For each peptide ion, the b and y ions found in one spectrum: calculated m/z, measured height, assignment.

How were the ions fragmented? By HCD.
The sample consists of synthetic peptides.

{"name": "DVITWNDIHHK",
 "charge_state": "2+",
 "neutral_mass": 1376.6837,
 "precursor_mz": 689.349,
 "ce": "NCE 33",
 "peaks": [[1163.596, 200, "y9"], [1050.512, 999, "y8"], [949.464, 669, "y7"], [763.385, 549, "y6"], [649.342, 170, "y5"], [582.301, 60, "y9++"], [534.315, 270, "y4"], [525.759, 250, "y8++"], [475.236, 180, "y7++"], [429.234, 200, "b4"], [421.231, 450, "y3"], [328.187, 200, "b3"], [284.172, 370, "y2"], [215.103, 809, "b2"], [147.113, 170, "y1"]]}

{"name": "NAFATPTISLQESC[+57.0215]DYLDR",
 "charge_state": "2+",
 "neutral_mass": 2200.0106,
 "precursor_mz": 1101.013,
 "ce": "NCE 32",
 "peaks": [[1868.870, 110, "y16"], [1798.795, 90, "b16"], [1797.832, 150, "y15"], [1696.785, 999, "y14"], [1599.732, 80, "y13"], [1498.684, 120, "y12"], [1385.600, 529, "y11"], [1298.568, 170, "y10"], [1185.484, 200, "y9"], [1057.426, 170, "y8"], [928.383, 210, "y7"], [899.420, 40, "y15++"], [848.896, 110, "y14++"], [841.351, 50, "y6"], [681.320, 50, "y5"], [566.293, 240, "y4"], [505.241, 160, "b5"], [404.193, 220, "b4"], [403.230, 50, "y3"], [333.156, 629, "b3"], [290.146, 60, "y2"], [186.087, 210, "b2"], [175.119, 150, "y1"]]}

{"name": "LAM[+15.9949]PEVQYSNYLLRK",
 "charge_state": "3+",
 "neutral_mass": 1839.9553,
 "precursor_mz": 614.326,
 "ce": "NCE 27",
 "peaks": [[1283.711, 10, "y10"], [1184.642, 30, "y9"], [1056.584, 40, "y8"], [893.520, 40, "y7"], [864.443, 70, "y14++"], [828.924, 190, "y13++"], [806.488, 30, "y6"], [785.386, 20, "b7"], [755.407, 999, "y12++"], [706.880, 30, "y11++"], [692.445, 20, "y5"], [642.359, 50, "y10++"], [592.825, 20, "y9++"], [529.382, 20, "y4"], [528.795, 20, "y8++"], [416.298, 20, "y3"], [332.164, 100, "b3"], [303.214, 10, "y2"], [185.128, 90, "b2"]]}

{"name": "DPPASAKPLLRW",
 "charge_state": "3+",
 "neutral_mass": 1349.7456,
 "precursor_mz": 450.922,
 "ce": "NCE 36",
 "peaks": [[1041.620, 100, "y9"], [970.583, 190, "y8"], [883.551, 80, "y7"], [812.514, 110, "y6"], [684.419, 999, "y5"], [587.366, 130, "y4"], [569.840, 170, "y10++"], [521.314, 90, "y9++"], [485.795, 50, "y8++"], [474.282, 110, "y3"], [406.761, 40, "y6++"], [361.198, 30, "y2"], [342.713, 110, "y5++"], [310.140, 20, "b3"], [213.087, 110, "b2"], [205.097, 20, "y1"]]}

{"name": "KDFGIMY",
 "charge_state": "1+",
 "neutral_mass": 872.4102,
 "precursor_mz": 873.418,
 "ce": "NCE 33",
 "peaks": [[692.344, 450, "b6"], [561.303, 999, "b5"], [448.219, 290, "b4"], [426.206, 30, "y3"], [391.198, 380, "b3"], [313.122, 280, "y2"], [244.129, 739, "b2"], [182.081, 130, "y1"]]}

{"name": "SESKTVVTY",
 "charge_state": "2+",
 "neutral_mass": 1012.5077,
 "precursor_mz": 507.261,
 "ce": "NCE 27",
 "peaks": [[926.483, 10, "y8"], [832.441, 250, "b8"], [797.440, 320, "y7"], [731.393, 529, "b7"], [710.408, 30, "y6"], [632.325, 280, "b6"], [533.257, 70, "b5"], [432.209, 50, "b4"], [416.724, 100, "b8++"], [382.197, 20, "y3"], [366.200, 10, "b7++"], [304.114, 20, "b3"], [283.129, 899, "y2"], [217.082, 250, "b2"], [182.081, 999, "y1"]]}

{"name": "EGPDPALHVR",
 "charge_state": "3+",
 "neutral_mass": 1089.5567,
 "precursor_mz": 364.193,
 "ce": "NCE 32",
 "peaks": [[692.420, 410, "y6"], [595.367, 999, "y5"], [524.330, 949, "y4"], [411.246, 809, "y3"], [404.227, 60, "y7++"], [346.714, 869, "y6++"], [298.187, 100, "y5++"], [284.124, 160, "b3"], [274.187, 360, "y2"], [262.669, 130, "y4++"], [206.127, 310, "y3++"], [187.071, 30, "b2"], [175.119, 529, "y1"]]}

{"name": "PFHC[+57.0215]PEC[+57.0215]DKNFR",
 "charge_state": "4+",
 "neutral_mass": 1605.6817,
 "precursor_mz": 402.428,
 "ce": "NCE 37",
 "peaks": [[1065.478, 70, "y8"], [968.425, 360, "y7"], [839.383, 490, "y6"], [768.313, 30, "b6"], [679.352, 350, "y5"], [613.258, 60, "y9++"], [564.325, 759, "y4"], [542.218, 150, "b4"], [533.243, 260, "y8++"], [454.861, 50, "y10+++"], [436.230, 999, "y3"], [420.195, 290, "y6++"], [384.660, 60, "b6++"], [382.187, 490, "b3"], [340.180, 70, "y5++"], [322.187, 799, "y2"], [320.139, 20, "b5++"], [282.666, 50, "y4++"], [271.613, 60, "b4++"], [245.128, 60, "b2"], [227.122, 20, "y5+++"], [191.597, 210, "b3++"], [175.119, 789, "y1"]]}

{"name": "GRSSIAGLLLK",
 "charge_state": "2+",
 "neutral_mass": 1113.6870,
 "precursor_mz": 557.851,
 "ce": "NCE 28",
 "peaks": [[968.589, 538, "b10"], [855.505, 999, "b9"], [742.421, 692, "b8"], [629.337, 230, "b7"], [428.256, 230, "b9++"], [373.281, 230, "y3"], [371.714, 384, "b8++"], [260.197, 692, "y2"], [147.113, 692, "y1"]]}

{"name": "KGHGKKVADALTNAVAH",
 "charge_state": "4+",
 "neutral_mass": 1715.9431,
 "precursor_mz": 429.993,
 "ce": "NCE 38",
 "peaks": [[992.564, 10, "b10"], [921.526, 10, "b9"], [806.500, 30, "b8"], [735.462, 20, "b7"], [636.394, 20, "b6"], [612.310, 50, "y6"], [553.327, 30, "b11++"], [511.262, 100, "y5"], [508.299, 50, "b5"], [496.785, 170, "b10++"], [461.267, 70, "b9++"], [403.753, 110, "b8++"], [397.219, 170, "y4"], [380.204, 50, "b4"], [368.235, 30, "b7++"], [326.182, 170, "y3"], [323.183, 110, "b3"], [318.701, 10, "b6++"], [227.114, 649, "y2"], [199.113, 10, "y4++"], [186.124, 60, "b2"], [156.077, 999, "y1"]]}

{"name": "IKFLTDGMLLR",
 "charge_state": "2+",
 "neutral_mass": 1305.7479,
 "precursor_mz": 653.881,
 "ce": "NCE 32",
 "peaks": [[1193.671, 20, "y10"], [1065.576, 999, "y9"], [918.508, 420, "y8"], [805.424, 420, "y7"], [718.413, 10, "b6"], [704.376, 160, "y6"], [597.339, 280, "y10++"], [589.349, 340, "y5"], [532.328, 10, "y4"], [502.339, 20, "b4"], [401.287, 20, "y3"], [389.255, 200, "b3"], [288.203, 20, "y2"], [242.186, 230, "b2"], [175.119, 80, "y1"]]}

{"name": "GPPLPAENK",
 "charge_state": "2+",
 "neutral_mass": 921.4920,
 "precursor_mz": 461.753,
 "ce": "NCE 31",
 "peaks": [[768.425, 789, "y7"], [671.372, 130, "y6"], [558.288, 999, "y5"], [462.271, 10, "b5"], [461.235, 60, "y4"], [433.243, 60, "y8++"], [390.198, 70, "y3"], [365.218, 60, "b4"], [261.156, 130, "y2"], [252.134, 250, "b3"], [155.081, 480, "b2"], [147.113, 20, "y1"]]}

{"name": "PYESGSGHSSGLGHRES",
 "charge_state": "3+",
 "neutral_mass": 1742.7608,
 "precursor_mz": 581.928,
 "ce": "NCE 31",
 "peaks": [[1354.609, 10, "y14"], [1123.524, 10, "y11"], [1066.502, 20, "y10"], [929.444, 260, "y9"], [842.411, 200, "y8"], [823.861, 859, "y16++"], [755.379, 170, "y7"], [742.330, 999, "y15++"], [698.358, 40, "y6"], [677.808, 619, "y14++"], [634.292, 220, "y13++"], [605.782, 60, "y12++"], [585.274, 220, "y5"], [562.266, 60, "y11++"], [533.755, 70, "y10++"], [528.253, 70, "y4"], [523.712, 40, "b11++"], [495.202, 20, "b10++"], [477.198, 40, "b4"], [465.225, 60, "y9++"], [451.686, 80, "b9++"], [408.170, 140, "b8++"], [391.194, 40, "y3"], [390.166, 160, "b3"], [261.123, 360, "b2"], [106.050, 40, "y1"]]}

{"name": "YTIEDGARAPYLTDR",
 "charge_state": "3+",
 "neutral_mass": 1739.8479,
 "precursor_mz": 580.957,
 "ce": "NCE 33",
 "peaks": [[835.431, 60, "y7"], [789.400, 519, "y14++"], [764.394, 80, "y6"], [738.876, 999, "y13++"], [682.334, 669, "y12++"], [667.341, 20, "y5"], [617.812, 360, "y11++"], [560.299, 589, "y10++"], [531.788, 10, "y9++"], [504.278, 30, "y4"], [496.270, 20, "y8++"], [391.194, 20, "y3"], [265.118, 180, "b2"], [175.119, 200, "y1"]]}